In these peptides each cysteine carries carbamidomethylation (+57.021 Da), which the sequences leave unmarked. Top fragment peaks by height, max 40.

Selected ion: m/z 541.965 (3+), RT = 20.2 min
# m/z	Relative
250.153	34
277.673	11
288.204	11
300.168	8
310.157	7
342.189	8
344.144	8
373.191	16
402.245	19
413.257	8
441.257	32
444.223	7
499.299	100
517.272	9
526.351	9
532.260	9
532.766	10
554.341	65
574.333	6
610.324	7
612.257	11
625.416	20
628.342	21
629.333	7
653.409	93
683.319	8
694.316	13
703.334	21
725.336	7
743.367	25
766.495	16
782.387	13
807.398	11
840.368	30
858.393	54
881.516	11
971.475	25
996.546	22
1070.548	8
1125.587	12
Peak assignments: 402.25: y4; 499.30: y5 +P; 250.15: y5^2; 628.34: y6 +E; 743.37: y7 +D; 858.39: y8 +D; 971.48: y9 +I; 1070.55: y10 +V; 342.19: b3 +RGQ; 441.26: b4 +V; 554.34: b5 +L; 277.67: b5^2; 653.41: b6 +V; 766.50: b7 +I; 881.52: b8 +D; 996.55: b9 +D; 1125.59: b10 +E; 610.32: y6-H2O; 625.42: a6; 344.14: internal IDD
Candidate sequences:
#1 RGQVLVIDDEPAVGR - firm, 99%
Backbone bonds with an ion: 9 of 14
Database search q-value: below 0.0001
Measured neutral mass: 1622.873 Da
Order taken from the database: R1-Q3, A12-R15

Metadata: The origin of the sample is Myxococcus xanthus. Sample details: material: cells; treatment: biotin 100 µM and cephalexin 35 µg/ml; time: 4 h; medium: 1% CTT liquid medium; extract: streptavidin enrichment of biotinylated proteins, on-bead tryptic digest. Proteolysis was carried out with trypsin. MS/MS on Orbitrap Exploris 480, fragmentation by HCD.